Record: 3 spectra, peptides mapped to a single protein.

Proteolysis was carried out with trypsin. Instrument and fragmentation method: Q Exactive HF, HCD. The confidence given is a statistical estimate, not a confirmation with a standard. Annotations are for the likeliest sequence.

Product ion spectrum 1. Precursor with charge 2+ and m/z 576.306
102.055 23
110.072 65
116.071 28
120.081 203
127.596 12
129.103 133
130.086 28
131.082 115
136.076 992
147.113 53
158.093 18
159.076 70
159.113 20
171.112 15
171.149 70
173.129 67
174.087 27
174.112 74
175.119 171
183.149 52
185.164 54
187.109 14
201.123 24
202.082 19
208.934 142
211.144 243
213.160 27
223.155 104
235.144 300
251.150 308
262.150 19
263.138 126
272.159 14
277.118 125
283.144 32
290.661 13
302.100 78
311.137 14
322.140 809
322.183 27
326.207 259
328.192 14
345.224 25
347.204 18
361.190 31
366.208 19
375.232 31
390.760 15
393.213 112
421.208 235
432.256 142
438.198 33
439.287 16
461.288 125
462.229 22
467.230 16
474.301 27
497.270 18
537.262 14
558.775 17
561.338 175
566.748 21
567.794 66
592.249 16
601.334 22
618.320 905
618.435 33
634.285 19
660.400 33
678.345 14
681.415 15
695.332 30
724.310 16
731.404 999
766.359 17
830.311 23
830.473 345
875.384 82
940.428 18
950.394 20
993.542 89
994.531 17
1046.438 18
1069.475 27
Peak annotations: 731.404 (y(7)) | 136.076 (immonium Y) | 618.320 (y(6)) | 322.140 (b(3)) | 830.473 (y(8)) | 235.144 (internal YV-CO) | 421.208 (b(4)) | 175.119 (y(1)) | 432.256 (y(4)) | 263.138 (internal YV) | 131.082 (a(2)) | 393.213 (a(4)) | 993.542 (y(9)) | 159.076 (b(2)) | 567.794 (parent-NH3++) | 185.164 (internal VI-CO) | 213.160 (internal VI) | 345.224 (y(3)) | 102.055 (immonium E) | 366.208 (y(7)++) | 497.270 (y(9)++) | 158.093 (y(1)-NH3) | 171.112 (internal IG)
Best hit: SAYVIGESGLR
How sure: firm, 99%
Lower-ranked matches: -
Probably co-isolated: VGHTLTSDEEVSVLSR, charge 3, m/z 576.96; its peaks: 262.150 (y(2)) | 375.232 (y(3)) | 474.301 (y(4)) | 561.338 (y(5)) | 660.400 (y(6)) | 1069.475 (b(10))

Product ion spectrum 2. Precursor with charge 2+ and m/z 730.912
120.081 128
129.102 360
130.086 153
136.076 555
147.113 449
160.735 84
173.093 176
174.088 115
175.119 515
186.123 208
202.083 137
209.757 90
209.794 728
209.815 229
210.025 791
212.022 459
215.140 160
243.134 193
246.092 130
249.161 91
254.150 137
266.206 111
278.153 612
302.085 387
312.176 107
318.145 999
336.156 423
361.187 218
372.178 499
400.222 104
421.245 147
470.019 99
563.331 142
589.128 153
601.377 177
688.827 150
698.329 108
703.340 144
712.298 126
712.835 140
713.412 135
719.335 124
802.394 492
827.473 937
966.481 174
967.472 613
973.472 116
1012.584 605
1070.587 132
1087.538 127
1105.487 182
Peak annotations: 318.145 (b(3)-H2O) | 827.473 (y(7)) | 278.153 (y(2)) | 1012.584 (y(9)) | 136.076 (immonium Y) | 147.113 (y(1)) | 336.156 (b(3)) | 129.102 (y(1)-H2O) | 601.377 (y(5)) | 173.093 (b(2)) | 130.086 (y(1)-NH3) | 563.331 (y(10)++) | 1070.587 (b(10))
Best hit: ATYIGKPEPIIMK
How sure: firm, 99%
Lower-ranked matches: -

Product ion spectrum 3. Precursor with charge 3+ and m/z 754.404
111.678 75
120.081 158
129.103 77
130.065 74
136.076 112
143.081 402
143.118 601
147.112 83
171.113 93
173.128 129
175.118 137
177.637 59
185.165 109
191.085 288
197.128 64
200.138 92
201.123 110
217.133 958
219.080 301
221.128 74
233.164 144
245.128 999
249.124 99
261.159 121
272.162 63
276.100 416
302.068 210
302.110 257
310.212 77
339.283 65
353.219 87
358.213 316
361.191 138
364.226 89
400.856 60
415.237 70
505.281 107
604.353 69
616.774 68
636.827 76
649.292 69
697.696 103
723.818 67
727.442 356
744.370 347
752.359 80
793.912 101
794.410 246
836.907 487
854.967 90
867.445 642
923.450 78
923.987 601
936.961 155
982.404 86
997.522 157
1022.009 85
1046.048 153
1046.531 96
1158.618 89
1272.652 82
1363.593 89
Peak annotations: 867.445 (y(15)++) | 143.118 (a(2)) | 923.987 (y(16)++) | 727.442 (y(6)) | 744.370 (y(13)++) | 358.213 (internal IPF) | 120.081 (immonium F) | 997.522 (y(17)++) | 1046.048 (y(18)++) | 175.118 (y(1)) | 505.281 (internal PFLF) | 697.696 (y(18)+++) | 793.912 (y(14)++) | 171.113 (b(2)) | 364.226 (y(6)++) | 1158.618 (y(10)) | 1272.652 (y(11)) | 636.827 (y(11)++) | 415.237 (b(4)) | 604.353 (internal PFLFV)
Best hit: GIPFLFVTNNSTQDPEKVVR
How sure: firm, 99%
Lower-ranked matches: -

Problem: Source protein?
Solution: Acid sugar phosphatase (BSQ49_08245, A0A3S6QR38, Liquorilactobacillus hordei).

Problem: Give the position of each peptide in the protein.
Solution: GIPFLFVTNNSTQDPEKVVR (36-55), SAYVIGESGLR (90-100), ATYIGKPEPIIMK (178-190).

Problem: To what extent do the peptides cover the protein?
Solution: covered=44; length=256 residues; coverage=17%